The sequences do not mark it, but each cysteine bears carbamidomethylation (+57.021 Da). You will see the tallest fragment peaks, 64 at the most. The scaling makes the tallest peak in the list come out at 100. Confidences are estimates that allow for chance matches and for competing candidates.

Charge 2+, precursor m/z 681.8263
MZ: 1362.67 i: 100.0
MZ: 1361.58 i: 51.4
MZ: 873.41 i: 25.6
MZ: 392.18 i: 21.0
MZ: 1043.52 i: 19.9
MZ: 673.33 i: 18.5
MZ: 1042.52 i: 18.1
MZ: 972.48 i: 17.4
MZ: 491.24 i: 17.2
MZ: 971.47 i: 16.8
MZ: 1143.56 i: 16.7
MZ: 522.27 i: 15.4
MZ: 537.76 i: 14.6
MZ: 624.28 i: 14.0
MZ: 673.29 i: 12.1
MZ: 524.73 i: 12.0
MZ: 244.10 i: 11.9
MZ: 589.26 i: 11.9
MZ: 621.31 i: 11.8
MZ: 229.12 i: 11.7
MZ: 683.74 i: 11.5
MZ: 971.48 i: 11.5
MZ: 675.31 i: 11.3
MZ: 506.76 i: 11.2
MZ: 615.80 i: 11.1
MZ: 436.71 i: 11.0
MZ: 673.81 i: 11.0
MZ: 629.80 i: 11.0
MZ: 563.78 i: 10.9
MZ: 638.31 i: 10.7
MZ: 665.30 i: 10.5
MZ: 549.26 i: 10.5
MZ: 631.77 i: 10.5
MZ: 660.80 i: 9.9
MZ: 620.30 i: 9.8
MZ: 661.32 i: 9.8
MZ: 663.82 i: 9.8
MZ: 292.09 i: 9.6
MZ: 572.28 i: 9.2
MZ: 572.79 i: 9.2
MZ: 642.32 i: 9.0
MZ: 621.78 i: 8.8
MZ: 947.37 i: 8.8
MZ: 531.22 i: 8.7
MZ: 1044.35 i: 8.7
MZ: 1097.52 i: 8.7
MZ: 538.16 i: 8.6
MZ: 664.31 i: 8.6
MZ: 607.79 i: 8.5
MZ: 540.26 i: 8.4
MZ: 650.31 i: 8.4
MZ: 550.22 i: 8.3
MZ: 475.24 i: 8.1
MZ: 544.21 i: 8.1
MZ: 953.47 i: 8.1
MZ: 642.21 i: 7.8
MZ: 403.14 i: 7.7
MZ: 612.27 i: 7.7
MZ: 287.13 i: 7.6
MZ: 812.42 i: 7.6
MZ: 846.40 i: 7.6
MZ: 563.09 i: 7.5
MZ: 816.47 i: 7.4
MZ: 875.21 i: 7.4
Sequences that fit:
1) TEELNREVATNS (confidence 60%)
Measured neutral mass: 1361.638 Da
Assigned peaks:
| m/z | ion |
|---|---|
| 392.18 | y4 |
| 436.71 | b7++ |
| 491.24 | y5 |
| 563.78 | b10-NH3++ |
| 572.28 | b10++ |
| 620.30 | y6 |
| 873.41 | y8-NH3 |
| 953.47 | b8-H2O |
| 971.48 | b8 |
| 1042.52 | b9 |
| 1043.52 | b9 13C |
| 1143.56 | b10 |

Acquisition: The sample was obtained from Arabidopsis thaliana. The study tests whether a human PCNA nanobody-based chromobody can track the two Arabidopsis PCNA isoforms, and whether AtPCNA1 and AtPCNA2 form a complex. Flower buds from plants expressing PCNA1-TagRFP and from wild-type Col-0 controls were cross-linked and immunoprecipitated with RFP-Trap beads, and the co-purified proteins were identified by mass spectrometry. Conditions of this sample: material: flower buds; treatment: pull-down with RFP-Trap; extract: formaldehyde cross-linked RFP-Trap immunoprecipitate. enzyme=trypsin. Which instrument? timsTOF Pro 2.